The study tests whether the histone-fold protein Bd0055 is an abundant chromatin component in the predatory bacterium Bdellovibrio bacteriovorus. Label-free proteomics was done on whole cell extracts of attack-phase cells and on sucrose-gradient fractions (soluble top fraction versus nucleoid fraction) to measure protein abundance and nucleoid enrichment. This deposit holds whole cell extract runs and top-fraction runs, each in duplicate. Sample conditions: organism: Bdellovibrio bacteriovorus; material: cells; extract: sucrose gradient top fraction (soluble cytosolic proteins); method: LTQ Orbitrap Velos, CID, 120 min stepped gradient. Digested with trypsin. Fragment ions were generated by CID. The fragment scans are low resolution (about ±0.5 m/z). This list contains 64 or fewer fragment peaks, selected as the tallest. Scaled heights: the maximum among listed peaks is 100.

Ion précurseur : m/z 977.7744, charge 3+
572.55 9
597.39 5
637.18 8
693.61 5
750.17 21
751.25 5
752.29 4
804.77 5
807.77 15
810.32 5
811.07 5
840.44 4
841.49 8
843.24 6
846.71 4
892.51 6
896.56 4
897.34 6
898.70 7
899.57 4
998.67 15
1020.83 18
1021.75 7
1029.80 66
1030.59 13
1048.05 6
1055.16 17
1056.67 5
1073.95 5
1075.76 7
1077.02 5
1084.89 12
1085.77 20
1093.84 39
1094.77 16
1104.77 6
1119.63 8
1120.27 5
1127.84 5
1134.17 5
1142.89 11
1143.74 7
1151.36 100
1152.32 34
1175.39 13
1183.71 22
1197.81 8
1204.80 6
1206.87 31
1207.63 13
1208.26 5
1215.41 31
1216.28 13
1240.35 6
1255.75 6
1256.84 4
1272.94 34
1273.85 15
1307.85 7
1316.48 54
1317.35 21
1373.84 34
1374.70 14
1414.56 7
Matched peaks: 637.18 = y10^2, 750.17 = y12^2 +LL, 807.77 = y13^2 +D, 1029.80 = y17^2, 1093.84 = y18^2 +Q, 1151.36 = y19^2 +D, 1215.41 = y20^2 +Q, 1316.48 = y22^2 +SD, 1373.84 = y23^2 +D, 572.55 = y4 or y9^2, 1272.94 = y21^2 or y10
Best hit: NADSDQDQEDAEDLLEAIEEELRQR
Probability correct: 99%
Could also be: none found
Calculated mass: 2930.3013 Da
Error: +0.0 ppm
Explained intensity: 45%
Bonds covered: 9 of 24
Protein: Polyphosphate kinase (ppk, A0A1Z3NAR5)
Neutral mass: 2930.301 Da